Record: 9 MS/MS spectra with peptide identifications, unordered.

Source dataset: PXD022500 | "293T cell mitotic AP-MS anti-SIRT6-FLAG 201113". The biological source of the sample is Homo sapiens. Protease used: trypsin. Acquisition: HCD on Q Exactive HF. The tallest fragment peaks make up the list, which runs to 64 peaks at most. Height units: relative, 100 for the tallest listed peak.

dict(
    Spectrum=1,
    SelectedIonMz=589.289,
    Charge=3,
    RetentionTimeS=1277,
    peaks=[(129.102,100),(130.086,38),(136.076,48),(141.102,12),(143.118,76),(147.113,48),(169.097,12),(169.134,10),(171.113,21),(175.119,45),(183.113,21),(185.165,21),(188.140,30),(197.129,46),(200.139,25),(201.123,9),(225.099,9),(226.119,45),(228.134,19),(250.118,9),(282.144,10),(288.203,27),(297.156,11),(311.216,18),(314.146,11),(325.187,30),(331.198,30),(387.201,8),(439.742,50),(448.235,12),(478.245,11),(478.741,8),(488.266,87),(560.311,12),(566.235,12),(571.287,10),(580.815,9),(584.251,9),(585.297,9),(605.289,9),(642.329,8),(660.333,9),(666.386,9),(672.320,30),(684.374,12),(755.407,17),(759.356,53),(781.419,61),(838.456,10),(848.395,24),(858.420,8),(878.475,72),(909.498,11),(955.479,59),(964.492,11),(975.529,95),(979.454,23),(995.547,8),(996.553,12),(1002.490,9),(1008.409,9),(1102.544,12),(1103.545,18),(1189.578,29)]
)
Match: INPDHSFPVSSHC[Carbamidomethyl]LR
Conf.: 99%
Elemental formula: C76H116N24O23S | Species: Homo sapiens
Peaks accounted for: [(955.479, "y8"), (759.356, "y6"), (175.119, "y1"), (672.320, "y5"), (325.187, "b3"), (1189.578, "y10"), (288.203, "y2"), (200.139, "a2"), (228.134, "b2"), (448.235, "y3"), (1102.544, "y9"), (478.245, "y8^2"), (585.297, "y4"), (858.420, "y7")]

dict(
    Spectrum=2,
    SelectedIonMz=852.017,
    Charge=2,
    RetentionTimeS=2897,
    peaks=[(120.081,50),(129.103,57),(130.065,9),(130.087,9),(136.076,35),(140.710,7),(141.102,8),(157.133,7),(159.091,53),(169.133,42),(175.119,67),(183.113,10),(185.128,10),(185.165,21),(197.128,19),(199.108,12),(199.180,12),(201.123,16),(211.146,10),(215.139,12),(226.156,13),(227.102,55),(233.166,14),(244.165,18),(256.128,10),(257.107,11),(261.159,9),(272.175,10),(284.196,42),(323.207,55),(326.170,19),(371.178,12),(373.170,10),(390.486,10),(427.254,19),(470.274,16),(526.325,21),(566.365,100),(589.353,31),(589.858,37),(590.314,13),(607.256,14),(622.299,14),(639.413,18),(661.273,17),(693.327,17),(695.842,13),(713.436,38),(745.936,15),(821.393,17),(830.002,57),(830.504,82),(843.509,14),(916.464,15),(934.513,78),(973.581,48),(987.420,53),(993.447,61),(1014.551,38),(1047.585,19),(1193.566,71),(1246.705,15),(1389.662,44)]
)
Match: VLALEILPERVPTPR
Conf.: 99%
Elemental formula: C78H135N21O21 | Species: Homo sapiens
Peaks accounted for: [(934.513, "y8-NH3"), (175.119, "y1"), (284.196, "b3"), (589.858, "y10^2 13C"), (589.353, "y10^2"), (526.325, "b5"), (185.165, "a2"), (427.254, "internal LALE"), (1047.585, "y9-NH3"), (639.413, "b6"), (470.274, "y4"), (745.936, "y13^2"), (843.509, "parent-NH3^2"), (272.175, "y2")]

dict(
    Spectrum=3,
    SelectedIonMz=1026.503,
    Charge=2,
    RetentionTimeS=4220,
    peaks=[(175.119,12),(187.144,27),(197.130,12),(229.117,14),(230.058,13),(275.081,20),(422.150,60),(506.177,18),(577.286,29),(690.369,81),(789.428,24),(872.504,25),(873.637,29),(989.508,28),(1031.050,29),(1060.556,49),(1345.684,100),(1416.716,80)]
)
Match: TLC[Carbamidomethyl]NFAGDLAAEVITEAEK
Conf.: 90%
Elemental formula: C88H142N22O32S | Species: Homo sapiens
Peaks accounted for: [(1345.684, "y13"), (690.369, "y6"), (1416.716, "y14"), (422.150, "internal C[Carbamidomethyl]NF"), (1060.556, "y10"), (577.286, "y5"), (989.508, "y9"), (187.144, "a2"), (789.428, "y7"), (275.081, "internal C[Carbamidomethyl]N"), (229.117, "internal DL"), (197.130, "b2-H2O")]

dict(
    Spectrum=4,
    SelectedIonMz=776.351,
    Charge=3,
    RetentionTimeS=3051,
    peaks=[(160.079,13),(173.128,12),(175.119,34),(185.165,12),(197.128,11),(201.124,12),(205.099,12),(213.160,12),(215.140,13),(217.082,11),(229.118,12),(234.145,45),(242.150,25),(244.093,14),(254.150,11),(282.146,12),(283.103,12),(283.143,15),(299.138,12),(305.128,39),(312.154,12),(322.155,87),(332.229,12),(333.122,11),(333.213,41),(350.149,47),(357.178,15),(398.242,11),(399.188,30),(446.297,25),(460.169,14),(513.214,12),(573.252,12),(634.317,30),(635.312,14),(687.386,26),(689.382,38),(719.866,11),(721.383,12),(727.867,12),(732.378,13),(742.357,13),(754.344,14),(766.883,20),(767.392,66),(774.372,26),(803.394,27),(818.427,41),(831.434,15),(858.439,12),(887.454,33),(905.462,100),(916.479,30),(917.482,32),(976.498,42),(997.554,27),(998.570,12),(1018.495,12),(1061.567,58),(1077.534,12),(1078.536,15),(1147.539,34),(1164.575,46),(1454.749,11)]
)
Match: WYYFDDSSVSTASEDQIVSK
Conf.: 99%
Elemental formula: C104H147N23O38 | Species: Homo sapiens
Peaks accounted for: [(905.462, "y8"), (322.155, "a2"), (350.149, "b2"), (1164.575, "y11"), (234.145, "y2"), (976.498, "y9"), (818.427, "y7"), (333.213, "y3"), (689.382, "y6"), (1147.539, "y11-NH3"), (887.454, "y8-H2O"), (446.297, "y4"), (242.150, "internal QI"), (357.178, "internal DQI"), (1078.536, "y10 13C"), (244.093, "internal DQ"), (460.169, "internal SEDQ"), (215.140, "y4-NH3^2"), (1077.534, "y10"), (513.214, "b3"), (185.165, "internal IV-CO"), (213.160, "internal IV"), (217.082, "internal SE")]

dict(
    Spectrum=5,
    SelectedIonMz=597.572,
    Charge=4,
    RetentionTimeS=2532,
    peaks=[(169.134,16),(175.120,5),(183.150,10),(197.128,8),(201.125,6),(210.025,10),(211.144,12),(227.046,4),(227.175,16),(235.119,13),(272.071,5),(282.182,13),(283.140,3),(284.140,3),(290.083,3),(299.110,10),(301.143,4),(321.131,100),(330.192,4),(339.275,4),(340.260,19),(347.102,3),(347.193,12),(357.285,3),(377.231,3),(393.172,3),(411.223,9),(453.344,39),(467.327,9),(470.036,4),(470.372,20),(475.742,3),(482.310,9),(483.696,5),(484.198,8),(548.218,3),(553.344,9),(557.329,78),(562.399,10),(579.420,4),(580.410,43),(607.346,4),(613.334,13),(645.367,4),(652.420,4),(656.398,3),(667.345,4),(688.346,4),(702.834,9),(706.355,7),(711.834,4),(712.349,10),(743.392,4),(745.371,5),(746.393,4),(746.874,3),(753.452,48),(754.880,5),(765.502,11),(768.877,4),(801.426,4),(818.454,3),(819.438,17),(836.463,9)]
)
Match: HPLTQELKEC[Carbamidomethyl]EGIVPVPLAEK
Conf.: 90%
Elemental formula: C106H175N27O33S | Species: Homo sapiens
Peaks accounted for: [(557.329, "y5"), (753.452, "y7"), (819.438, "b7"), (235.119, "b2"), (282.182, "internal PLA"), (347.193, "y3"), (702.834, "b12-H2O^2"), (411.223, "internal PLAE"), (706.355, "b6"), (688.346, "b6-H2O"), (801.426, "b7-H2O"), (607.346, "internal PVPLAE"), (711.834, "b12^2"), (330.192, "b3-H2O"), (656.398, "y6"), (347.102, "internal C[Carbamidomethyl]EG"), (377.231, "y7^2")]

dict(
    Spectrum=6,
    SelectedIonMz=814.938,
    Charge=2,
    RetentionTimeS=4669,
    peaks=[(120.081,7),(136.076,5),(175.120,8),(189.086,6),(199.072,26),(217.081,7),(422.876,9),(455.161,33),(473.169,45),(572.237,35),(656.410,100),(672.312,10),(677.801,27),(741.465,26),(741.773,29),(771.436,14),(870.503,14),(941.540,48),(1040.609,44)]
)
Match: C[Carbamidomethyl]LSEVVAVDPSILAR
Conf.: 90%
Elemental formula: C70H121N19O23S | Species: Homo sapiens
Peaks accounted for: [(656.410, "y6"), (941.540, "y9"), (1040.609, "y10"), (199.072, "internal SE-H2O"), (771.436, "y7"), (870.503, "y8"), (175.120, "y1"), (217.081, "internal SE"), (189.086, "internal SE-CO")]

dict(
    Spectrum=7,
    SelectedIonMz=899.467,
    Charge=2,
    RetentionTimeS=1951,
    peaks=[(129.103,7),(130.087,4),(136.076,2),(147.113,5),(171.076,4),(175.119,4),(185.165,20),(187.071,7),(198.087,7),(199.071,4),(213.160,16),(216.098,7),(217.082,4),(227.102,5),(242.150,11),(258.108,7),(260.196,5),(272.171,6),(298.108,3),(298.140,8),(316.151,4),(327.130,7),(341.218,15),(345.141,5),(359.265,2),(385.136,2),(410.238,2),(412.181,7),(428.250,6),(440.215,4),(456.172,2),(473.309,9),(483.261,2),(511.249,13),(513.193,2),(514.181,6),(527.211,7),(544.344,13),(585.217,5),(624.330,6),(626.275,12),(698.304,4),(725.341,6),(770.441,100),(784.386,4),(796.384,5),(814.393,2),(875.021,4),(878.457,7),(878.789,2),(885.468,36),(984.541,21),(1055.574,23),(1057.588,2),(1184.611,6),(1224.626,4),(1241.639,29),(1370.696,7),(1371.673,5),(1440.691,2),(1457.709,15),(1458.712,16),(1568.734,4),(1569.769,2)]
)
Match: VLQSEGEAVDPEANVIK
Conf.: 99%
Elemental formula: C77H128N20O29 | Species: Homo sapiens
Peaks accounted for: [(770.441, "y7"), (885.468, "y8"), (1241.639, "y12"), (1055.574, "y10"), (984.541, "y9"), (185.165, "a2"), (213.160, "b2"), (1458.712, "y14 13C"), (1457.709, "y14"), (341.218, "b3"), (511.249, "internal PEANV"), (544.344, "y5"), (242.150, "internal LQ"), (473.309, "y4"), (298.140, "internal PEA"), (412.181, "internal PEAN"), (187.071, "internal EG"), (129.103, "y1-H2O"), (258.108, "internal GEA"), (327.130, "internal QSE-H2O"), (216.098, "internal QS"), (198.087, "internal QS-H2O"), (1184.611, "y11"), (428.250, "b4"), (725.341, "b7-H2O"), (147.113, "y1"), (260.196, "y2"), (796.384, "b8-H2O"), (227.102, "internal PE"), (345.141, "internal QSE"), (1568.734, "y15-NH3"), (217.082, "internal SE"), (784.386, "y15-H2O^2"), (130.087, "y1-NH3"), (199.071, "internal SE-H2O"), (1440.691, "y14-NH3"), (814.393, "b8"), (410.238, "b4-H2O"), (359.265, "y3")]

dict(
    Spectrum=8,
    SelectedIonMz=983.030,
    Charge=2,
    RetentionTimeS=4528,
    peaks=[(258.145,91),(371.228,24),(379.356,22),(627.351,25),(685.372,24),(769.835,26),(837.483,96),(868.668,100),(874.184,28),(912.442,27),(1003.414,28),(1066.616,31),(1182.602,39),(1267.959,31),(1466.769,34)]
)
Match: SGLIQWVDGATPLFGLYK
Conf.: 90%
Elemental formula: C94H141N21O25 | Species: Homo sapiens
Peaks accounted for: [(837.483, "y7"), (258.145, "b3"), (1466.769, "y13"), (627.351, "y5"), (371.228, "b4"), (685.372, "b6")]

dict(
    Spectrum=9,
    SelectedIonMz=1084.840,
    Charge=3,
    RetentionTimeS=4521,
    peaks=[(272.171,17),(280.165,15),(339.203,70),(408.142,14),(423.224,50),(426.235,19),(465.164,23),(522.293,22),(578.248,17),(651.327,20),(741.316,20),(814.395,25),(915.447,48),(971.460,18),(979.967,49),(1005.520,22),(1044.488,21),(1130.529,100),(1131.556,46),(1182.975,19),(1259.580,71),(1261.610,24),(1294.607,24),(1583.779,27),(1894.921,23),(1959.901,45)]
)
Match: GYEDYLQSPLQPLM[Oxidation]DNLESQTYEVFEK
Conf.: 90%
Elemental formula: C145H214N32O51S | Species: Homo sapiens
Peaks accounted for: [(1130.529, "y9"), (1259.580, "y10"), (339.203, "internal PLQ"), (423.224, "y3"), (979.967, "y16^2"), (915.447, "y7"), (814.395, "y6"), (1294.607, "b11"), (465.164, "b4"), (522.293, "y4"), (651.327, "y5"), (741.316, "b6"), (426.235, "internal LQSP"), (971.460, "y16-NH3^2"), (408.142, "internal YED")]